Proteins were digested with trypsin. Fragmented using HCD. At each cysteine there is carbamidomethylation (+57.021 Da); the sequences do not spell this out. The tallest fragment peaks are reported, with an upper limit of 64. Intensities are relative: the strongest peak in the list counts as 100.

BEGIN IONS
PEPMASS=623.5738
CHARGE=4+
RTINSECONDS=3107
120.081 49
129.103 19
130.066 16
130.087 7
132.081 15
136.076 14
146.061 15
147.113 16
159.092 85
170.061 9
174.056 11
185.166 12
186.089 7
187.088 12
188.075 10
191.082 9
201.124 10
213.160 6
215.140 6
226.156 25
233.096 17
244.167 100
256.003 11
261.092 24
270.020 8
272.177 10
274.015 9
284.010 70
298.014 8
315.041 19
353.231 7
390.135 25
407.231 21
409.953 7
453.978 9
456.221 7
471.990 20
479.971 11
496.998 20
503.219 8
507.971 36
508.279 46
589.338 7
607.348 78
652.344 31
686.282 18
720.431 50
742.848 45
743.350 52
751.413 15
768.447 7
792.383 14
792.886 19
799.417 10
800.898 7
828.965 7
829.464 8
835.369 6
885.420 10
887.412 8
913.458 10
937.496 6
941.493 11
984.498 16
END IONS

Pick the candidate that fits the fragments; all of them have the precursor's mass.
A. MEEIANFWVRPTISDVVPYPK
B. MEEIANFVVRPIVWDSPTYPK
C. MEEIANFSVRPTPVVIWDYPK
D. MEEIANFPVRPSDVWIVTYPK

MEEIANFPVRPSDVWIVTYPK (D). b and y ions matched to peaks: 8 for A, 9 for B, 8 for C and 11 for D.

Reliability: very high, 99%
Assignments: 147.113 is y_1, 244.167 is y_2, 407.231 is y_3, 508.279 is y_4, 607.348 is y_5, 720.431 is y_6, 828.965 is y_14++, 261.092 is b_2, 390.135 is b_3, 503.219 is b_4, 835.369 is b_7, 129.103 is y_1-H2O, 130.087 is y_1-NH3, 226.156 is y_2-H2O, 589.338 is y_5-H2O, 233.096 is a_2, 185.166 is internal IV-CO, 186.089 is internal AN, 201.124 is internal VT, 213.160 is internal IV, 353.231 is internal PVR, 456.221 is internal RPSD, 652.344 is internal PVRPSD, 120.081 is immonium F, 136.076 is immonium Y, 159.092 is immonium W, 829.464 is y_14++ M+1